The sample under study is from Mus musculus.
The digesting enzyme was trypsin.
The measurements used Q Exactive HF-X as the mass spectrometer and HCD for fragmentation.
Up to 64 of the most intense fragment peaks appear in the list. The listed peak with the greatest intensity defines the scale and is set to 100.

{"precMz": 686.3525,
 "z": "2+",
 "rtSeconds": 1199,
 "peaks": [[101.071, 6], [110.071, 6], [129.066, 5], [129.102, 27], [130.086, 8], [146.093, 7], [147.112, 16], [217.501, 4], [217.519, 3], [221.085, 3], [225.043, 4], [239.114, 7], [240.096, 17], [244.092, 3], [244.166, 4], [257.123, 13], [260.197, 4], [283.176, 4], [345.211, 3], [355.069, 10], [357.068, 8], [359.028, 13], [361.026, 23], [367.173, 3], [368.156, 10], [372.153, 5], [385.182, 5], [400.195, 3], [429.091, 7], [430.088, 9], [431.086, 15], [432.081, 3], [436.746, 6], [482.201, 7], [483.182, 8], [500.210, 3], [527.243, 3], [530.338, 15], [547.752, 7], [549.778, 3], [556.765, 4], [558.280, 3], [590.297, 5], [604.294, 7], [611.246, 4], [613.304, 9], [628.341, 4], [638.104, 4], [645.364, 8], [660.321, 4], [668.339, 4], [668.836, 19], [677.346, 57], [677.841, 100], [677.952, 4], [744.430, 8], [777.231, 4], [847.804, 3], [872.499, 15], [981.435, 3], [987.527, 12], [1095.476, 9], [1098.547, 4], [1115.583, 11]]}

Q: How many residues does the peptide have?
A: 11 residues.

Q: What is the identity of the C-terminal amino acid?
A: Residue: lysine (K).

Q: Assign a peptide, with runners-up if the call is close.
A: QQQDQVDRNIK - 99%

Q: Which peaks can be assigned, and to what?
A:
m/z 147.112: y1 +K
m/z 260.197: y2 +I
m/z 530.338: y4 +RN
m/z 645.364: y5 +D
m/z 744.430: y6 +V
m/z 872.499: y7 +Q
m/z 436.746: y7++
m/z 987.527: y8 +D
m/z 1115.583: y9 +Q
m/z 257.123: b2 +QQ
m/z 385.182: b3 +Q
m/z 500.210: b4 +D
m/z 556.765: b9++
m/z 613.304: b10++ +I
m/z 129.102: y1-H2O
m/z 130.086: y1-NH3
m/z 628.341: y5-NH3
m/z 1098.547: y9-NH3
m/z 549.778: y9-NH3++
m/z 239.114: b2-H2O
m/z 240.096: b2-NH3
m/z 367.173: b3-H2O
m/z 368.156: b3-NH3
m/z 482.201: b4-H2O
m/z 483.182: b4-NH3
m/z 611.246: b5-NH3
m/z 981.435: b8-NH3
m/z 1095.476: b9-NH3
m/z 547.752: b9-H2O++
m/z 604.294: b10-H2O++
m/z 101.071: a1
m/z 677.346: precursor-H2O++
m/z 677.841: precursor-NH3++
m/z 244.092: int(QD)
m/z 372.153: int(QQD)

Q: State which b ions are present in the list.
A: b2, b3, b4, b9 and b10.